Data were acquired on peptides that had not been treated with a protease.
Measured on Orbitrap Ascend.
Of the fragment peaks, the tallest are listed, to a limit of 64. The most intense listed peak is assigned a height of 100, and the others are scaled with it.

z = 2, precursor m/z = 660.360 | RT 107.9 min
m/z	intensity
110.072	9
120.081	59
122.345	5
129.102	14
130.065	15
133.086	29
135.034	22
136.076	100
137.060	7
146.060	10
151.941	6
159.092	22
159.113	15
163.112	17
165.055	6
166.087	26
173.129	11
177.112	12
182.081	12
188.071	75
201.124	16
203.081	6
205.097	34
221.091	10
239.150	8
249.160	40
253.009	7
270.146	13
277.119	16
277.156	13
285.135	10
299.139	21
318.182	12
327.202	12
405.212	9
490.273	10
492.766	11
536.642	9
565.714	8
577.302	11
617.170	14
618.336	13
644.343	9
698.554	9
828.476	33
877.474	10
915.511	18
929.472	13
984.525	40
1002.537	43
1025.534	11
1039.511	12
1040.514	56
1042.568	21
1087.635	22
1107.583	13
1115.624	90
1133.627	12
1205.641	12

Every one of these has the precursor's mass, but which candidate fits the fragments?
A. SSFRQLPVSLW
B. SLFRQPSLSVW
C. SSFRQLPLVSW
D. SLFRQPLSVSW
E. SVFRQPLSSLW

Answer: E
In terms of matched b and y ions, the counts are 6 for A, 3 for B, 2 for C, 3 for D and 10 for E.

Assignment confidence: 0.99
Identified fragments: 205.097 y1, 318.182 y2, 405.212 y3, 1133.627 y9, 490.273 b4, 618.336 b5, 828.476 b7, 915.511 b8, 1002.537 b9, 1115.624 b10, 984.525 b9-H2O, 492.766 b9-H2O^2, 159.113 a2, 1087.635 a10, 120.081 imm(F), 159.092 imm(W)